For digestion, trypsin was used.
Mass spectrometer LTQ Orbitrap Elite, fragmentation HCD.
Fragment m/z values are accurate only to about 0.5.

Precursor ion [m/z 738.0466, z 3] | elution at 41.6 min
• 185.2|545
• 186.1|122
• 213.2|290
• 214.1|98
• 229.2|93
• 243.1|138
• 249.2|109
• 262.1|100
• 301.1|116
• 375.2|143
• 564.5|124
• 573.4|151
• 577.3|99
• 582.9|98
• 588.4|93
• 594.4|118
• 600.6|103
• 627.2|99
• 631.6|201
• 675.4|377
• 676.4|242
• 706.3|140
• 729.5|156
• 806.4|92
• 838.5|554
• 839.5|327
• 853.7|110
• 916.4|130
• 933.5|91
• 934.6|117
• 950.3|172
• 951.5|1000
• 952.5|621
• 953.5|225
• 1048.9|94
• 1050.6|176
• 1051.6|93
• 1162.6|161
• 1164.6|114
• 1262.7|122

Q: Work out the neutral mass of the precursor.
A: Computed: 2211.118 Da. Method: (m/z − 1.00728) × 3.

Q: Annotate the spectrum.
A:
m/z 262.1: y(2) +DK
m/z 375.2: y(3) +L
m/z 588.4: y(5) +NV
m/z 675.4: y(6) +S
m/z 838.5: y(7) +Y
m/z 951.5: y(8) +L
m/z 1050.6: y(9) +V
m/z 1164.6: y(10) +N
m/z 582.9: y(10) 2+
m/z 213.2: b(2) +VI
m/z 806.4: b(8)
m/z 934.6: b(9) +Q
m/z 1162.6: b(11) +NN
m/z 631.6: b(12) 2+ +V
m/z 933.5: y(8)-H2O
m/z 916.4: b(9)-H2O
m/z 185.2: a(2)
m/z 839.5: y(7) isotope
m/z 952.5: y(8) isotope
m/z 1051.6: y(9) isotope

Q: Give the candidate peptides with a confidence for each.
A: {"VISGANTYQNNVLYSNVLDK": "99%"}